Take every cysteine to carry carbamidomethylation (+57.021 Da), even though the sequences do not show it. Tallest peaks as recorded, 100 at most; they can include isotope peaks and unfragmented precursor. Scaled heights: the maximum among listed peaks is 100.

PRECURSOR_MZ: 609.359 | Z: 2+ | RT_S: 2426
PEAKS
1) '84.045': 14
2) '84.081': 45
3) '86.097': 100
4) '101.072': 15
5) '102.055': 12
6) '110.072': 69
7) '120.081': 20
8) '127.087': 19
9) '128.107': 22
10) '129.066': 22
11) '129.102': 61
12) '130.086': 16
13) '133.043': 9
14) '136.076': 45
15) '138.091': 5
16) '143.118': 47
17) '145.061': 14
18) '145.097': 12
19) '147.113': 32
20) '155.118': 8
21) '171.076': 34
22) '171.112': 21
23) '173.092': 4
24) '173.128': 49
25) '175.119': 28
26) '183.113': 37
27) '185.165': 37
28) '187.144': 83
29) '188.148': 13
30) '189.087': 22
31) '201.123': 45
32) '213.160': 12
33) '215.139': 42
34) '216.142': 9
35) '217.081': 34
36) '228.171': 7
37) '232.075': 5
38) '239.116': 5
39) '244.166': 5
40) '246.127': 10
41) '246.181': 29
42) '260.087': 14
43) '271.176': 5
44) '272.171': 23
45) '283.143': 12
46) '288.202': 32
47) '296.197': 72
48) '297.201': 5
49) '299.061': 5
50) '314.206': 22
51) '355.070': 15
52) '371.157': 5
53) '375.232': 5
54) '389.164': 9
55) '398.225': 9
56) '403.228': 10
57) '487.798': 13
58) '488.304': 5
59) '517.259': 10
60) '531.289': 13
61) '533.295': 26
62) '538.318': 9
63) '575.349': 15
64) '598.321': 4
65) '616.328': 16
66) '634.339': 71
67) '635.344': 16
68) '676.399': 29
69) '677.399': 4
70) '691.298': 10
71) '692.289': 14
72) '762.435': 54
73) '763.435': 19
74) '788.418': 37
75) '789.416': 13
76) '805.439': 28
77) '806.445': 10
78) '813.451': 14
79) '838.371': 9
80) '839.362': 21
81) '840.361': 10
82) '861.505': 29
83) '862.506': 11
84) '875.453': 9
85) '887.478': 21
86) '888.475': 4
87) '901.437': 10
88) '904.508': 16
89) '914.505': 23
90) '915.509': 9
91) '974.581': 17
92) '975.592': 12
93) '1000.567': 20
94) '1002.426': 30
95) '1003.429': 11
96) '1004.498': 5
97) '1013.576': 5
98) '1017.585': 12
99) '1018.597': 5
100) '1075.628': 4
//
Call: VTLVK[Carbamyl]TGTEVK
Confidence: probable
Close rivals: none found
Mods: carbamylation on K5 | Matched intensity: 41% | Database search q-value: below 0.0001 | Protein: Uncharacterized protein (DPMN_117771, A0A9D4JPL9) | Position in protein: 867-877 | Protein's organism: Dreissena polymorpha | Measured neutral mass: 1216.703 Da | Order taken from the database: V1-T2, G7-E9
What each peak is:
ion	m/z
imm. L/I	86.097
b3-H2O	296.197
y6	634.339
y1-H2O	129.102
a2	173.128
imm. K-NH3	84.081
b2	201.123
b2-H2O	183.113
y7-NH3	788.418
y1	147.113
y2	246.181
y7	805.439
y5	533.295
b3	314.206
y8-NH3	887.478
y9-NH3	1000.567
y6 13C	635.344
y1-NH3	130.086
y8	904.508
y6-H2O	616.328
imm. E-H2O	84.045
y7-NH3 13C	789.416
y9	1017.585
imm. E	102.055
y7 13C	806.445
y7^2+	403.228
int(TGTE)	389.164
y2-H2O	228.171
b3-H2O 13C	297.201
y9 13C	1018.597
y8-NH3 13C	888.475

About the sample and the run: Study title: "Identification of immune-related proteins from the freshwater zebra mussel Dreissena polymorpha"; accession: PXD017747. The sample analysed here came from Dreissena polymorpha. The protein sample was treated with trypsin for digestion. Acquired on Q Exactive HF.